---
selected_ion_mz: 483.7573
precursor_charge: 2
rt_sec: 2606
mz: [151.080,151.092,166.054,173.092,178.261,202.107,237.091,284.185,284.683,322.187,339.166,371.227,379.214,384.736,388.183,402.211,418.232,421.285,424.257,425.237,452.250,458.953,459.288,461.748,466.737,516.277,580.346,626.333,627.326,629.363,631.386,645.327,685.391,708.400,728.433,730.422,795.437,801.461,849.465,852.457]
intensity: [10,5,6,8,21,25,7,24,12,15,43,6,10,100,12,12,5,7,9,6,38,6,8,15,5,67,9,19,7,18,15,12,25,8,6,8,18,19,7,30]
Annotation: 166.05: y1, 173.09: y2-CH4SO, 237.09: y2, 322.19: b3, 645.33: y6, 730.42: b7, 801.46: b8
Rank 1: HAIPPTLAM[Oxidation]
Probability: 90%
Modifications: oxidation on M9
Elemental formula: C43H71N11O12S
Mass error: -0.4 ppm
Explained intensity: 11%
Protein: CCR4-NOT transcription complex subunit 1 (CNOT1, A5YKK6)
Position in protein: 1624-1632
Species: Homo sapiens
Precursor neutral mass: 965.500 Da
Residues whose order the peaks leave open: H1-I3, P4-L7

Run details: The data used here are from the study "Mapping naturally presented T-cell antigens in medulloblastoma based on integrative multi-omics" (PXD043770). Sample species: Homo sapiens. The sample: material: brain tumor tissue; clinical group: medulloblastoma; extract: HLA class I immunoprecipitation (W6/32). Enzyme: none (no digestion step). Instrument: Orbitrap Fusion Lumos, CID.